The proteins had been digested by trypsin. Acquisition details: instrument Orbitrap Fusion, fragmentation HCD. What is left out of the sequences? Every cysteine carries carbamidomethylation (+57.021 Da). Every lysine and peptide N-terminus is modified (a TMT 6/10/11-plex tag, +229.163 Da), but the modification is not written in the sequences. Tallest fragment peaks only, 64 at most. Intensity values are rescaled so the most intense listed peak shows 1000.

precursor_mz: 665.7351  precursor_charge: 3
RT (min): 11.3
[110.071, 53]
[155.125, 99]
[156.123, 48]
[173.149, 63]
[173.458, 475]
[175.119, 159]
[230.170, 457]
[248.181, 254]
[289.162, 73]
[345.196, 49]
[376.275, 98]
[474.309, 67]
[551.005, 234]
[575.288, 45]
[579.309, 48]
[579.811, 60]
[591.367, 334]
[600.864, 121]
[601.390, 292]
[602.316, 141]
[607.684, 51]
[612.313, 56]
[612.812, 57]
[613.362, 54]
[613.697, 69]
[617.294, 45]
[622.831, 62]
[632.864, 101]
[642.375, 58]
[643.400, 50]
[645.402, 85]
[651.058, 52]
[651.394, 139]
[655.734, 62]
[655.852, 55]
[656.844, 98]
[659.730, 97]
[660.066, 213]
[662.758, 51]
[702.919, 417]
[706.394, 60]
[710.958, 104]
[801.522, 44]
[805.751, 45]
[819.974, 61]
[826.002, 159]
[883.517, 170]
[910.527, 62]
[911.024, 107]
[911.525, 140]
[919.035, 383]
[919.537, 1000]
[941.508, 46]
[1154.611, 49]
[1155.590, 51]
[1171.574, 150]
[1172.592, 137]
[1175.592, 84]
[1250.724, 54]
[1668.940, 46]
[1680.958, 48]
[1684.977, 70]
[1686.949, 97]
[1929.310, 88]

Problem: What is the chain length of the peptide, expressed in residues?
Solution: Peptide length = 9 residues.

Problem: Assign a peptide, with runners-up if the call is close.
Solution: DTEKKDQSK (secure, 98%)

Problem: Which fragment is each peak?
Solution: tag ion (230.17); b1 (345.20); y1 (376.28); y6 3+ (474.31); y8 3+ (551.01); b3 (575.29); y3 (591.37); b5 2+ (645.40); precursor-H2O 3+ (659.73); precursor-NH3 3+ (660.07); b6 2+ (702.92); y4 (706.39); y6 2+ (710.96); y8 2+ (826.00)